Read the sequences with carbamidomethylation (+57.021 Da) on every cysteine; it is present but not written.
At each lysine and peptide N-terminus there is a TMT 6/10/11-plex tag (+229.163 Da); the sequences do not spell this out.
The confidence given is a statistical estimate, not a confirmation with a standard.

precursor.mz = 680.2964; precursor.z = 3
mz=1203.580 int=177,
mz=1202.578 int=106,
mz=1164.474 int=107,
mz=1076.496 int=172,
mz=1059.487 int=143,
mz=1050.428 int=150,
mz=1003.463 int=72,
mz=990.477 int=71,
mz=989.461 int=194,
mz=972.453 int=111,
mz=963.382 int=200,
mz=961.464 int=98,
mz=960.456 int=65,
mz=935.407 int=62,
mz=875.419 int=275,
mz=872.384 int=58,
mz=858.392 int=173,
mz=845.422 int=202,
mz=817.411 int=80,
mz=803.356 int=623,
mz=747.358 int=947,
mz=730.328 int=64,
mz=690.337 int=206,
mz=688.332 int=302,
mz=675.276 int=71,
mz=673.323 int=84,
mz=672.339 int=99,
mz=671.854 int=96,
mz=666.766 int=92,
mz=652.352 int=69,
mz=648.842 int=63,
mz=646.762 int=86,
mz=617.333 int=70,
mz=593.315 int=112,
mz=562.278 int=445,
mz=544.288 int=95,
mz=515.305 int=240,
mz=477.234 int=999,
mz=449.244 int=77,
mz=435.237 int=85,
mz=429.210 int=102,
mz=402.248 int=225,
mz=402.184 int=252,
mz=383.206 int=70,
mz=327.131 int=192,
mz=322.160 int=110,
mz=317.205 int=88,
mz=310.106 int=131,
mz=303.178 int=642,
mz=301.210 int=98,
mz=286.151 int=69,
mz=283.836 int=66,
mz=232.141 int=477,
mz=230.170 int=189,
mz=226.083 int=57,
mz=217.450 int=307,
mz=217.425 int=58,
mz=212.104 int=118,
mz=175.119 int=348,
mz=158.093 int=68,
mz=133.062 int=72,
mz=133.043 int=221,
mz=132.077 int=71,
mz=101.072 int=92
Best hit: SCPNDCSNQGQCVAGR, probability 99%
Mods: only the fixed ones
Chemical formula: C74[13C]4H128N27[15N]O30S3
Precursor error: +2.7 ppm
Matched intensity: 66%
Bonds covered: 14 of 15
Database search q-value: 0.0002
Protein match: Tenascin (Tnc, A0A8I6ARC1)
Location: 593-608
Taxon: Rattus norvegicus
Neutral mass: 2037.867 Da
Fragment assignments:
mz=1203.580 int=177 = n/a,
mz=1202.578 int=106 = n/a,
mz=1164.474 int=107 = b8,
mz=1076.496 int=172 = y10,
mz=1059.487 int=143 = n/a,
mz=1050.428 int=150 = b7,
mz=1003.463 int=72 = n/a,
mz=990.477 int=71 = n/a,
mz=989.461 int=194 = y9,
mz=972.453 int=111 = n/a,
mz=963.382 int=200 = b6,
mz=961.464 int=98 = n/a,
mz=960.456 int=65 = n/a,
mz=935.407 int=62 = n/a,
mz=875.419 int=275 = y8,
mz=872.384 int=58 = n/a,
mz=858.392 int=173 = y8-NH3,
mz=845.422 int=202 = n/a,
mz=817.411 int=80 = n/a,
mz=803.356 int=623 = b5,
mz=747.358 int=947 = y7,
mz=730.328 int=64 = y7-NH3,
mz=690.337 int=206 = y6,
mz=688.332 int=302 = b4,
mz=675.276 int=71 = n/a,
mz=673.323 int=84 = n/a,
mz=672.339 int=99 = n/a,
mz=671.854 int=96 = n/a,
mz=666.766 int=92 = n/a,
mz=652.352 int=69 = n/a,
mz=648.842 int=63 = n/a,
mz=646.762 int=86 = n/a,
mz=617.333 int=70 = n/a,
mz=593.315 int=112 = n/a,
mz=562.278 int=445 = y5,
mz=544.288 int=95 = n/a,
mz=515.305 int=240 = n/a,
mz=477.234 int=999 = b2,
mz=449.244 int=77 = a2,
mz=435.237 int=85 = n/a,
mz=429.210 int=102 = n/a,
mz=402.248 int=225 = y4,
mz=402.184 int=252 = n/a,
mz=383.206 int=70 = n/a,
mz=327.131 int=192 = internal PND,
mz=322.160 int=110 = n/a,
mz=317.205 int=88 = b1,
mz=310.106 int=131 = n/a,
mz=303.178 int=642 = y3,
mz=301.210 int=98 = n/a,
mz=286.151 int=69 = y3-NH3,
mz=283.836 int=66 = n/a,
mz=232.141 int=477 = y2,
mz=230.170 int=189 = intact tag,
mz=226.083 int=57 = n/a,
mz=217.450 int=307 = n/a,
mz=217.425 int=58 = n/a,
mz=212.104 int=118 = internal PN,
mz=175.119 int=348 = y1,
mz=158.093 int=68 = y1-NH3,
mz=133.062 int=72 = n/a,
mz=133.043 int=221 = immonium C(cam),
mz=132.077 int=71 = n/a,
mz=101.072 int=92 = immonium Q

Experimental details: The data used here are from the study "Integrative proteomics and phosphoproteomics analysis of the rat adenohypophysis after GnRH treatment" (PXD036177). Taxonomy: Rattus norvegicus. Recorded for this sample: material: adenohypophysis; multiplexed conditions: negative control and GnRH (gonadorelin) treated. The digestion used trypsin. MS2 spectra: HCD, acquired on Q Exactive HF.